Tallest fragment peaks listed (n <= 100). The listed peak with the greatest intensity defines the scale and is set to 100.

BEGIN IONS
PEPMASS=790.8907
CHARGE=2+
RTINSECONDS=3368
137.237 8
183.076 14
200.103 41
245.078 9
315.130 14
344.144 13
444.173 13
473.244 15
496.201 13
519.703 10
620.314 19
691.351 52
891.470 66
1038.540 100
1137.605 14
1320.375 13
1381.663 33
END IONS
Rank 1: AQDEVFSLAFSPNR
Chance of being right: 0.99
Formula: C70H105N19O23
Monoisotopic mass: 1579.7631 Da
Error: +2.4 ppm
Explained intensity: 90%
Backbone bonds with an ion: 8 of 13
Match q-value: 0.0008
Organism: Saccharomyces cerevisiae
Precursor neutral mass: 1579.767 Da
Residues the ladder does not order: A1-Q2, S7-L8, S11-R14
Fragment annotation: [(473.244, "y_4"), (620.314, "y_5"), (691.351, "y_6"), (891.470, "y_8"), (1038.540, "y_9"), (1137.605, "y_10"), (1381.663, "y_12"), (200.103, "b_2"), (315.130, "b_3"), (444.173, "b_4"), (183.076, "b_2-NH3"), (245.078, "int(DE)"), (344.144, "int(DEV)")]

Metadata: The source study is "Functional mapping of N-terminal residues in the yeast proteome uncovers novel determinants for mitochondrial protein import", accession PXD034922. Sample species: Saccharomyces cerevisiae. Sample conditions: strain: BY4741; material: cells; genotype: MAK3-protein A tagged; treatment: bait Mak3p (NatC); extract: IgG affinity purification of translating ribosomes (sel-TRAP). The protease used was trypsin. Instrument and fragmentation method: Q Exactive, HCD.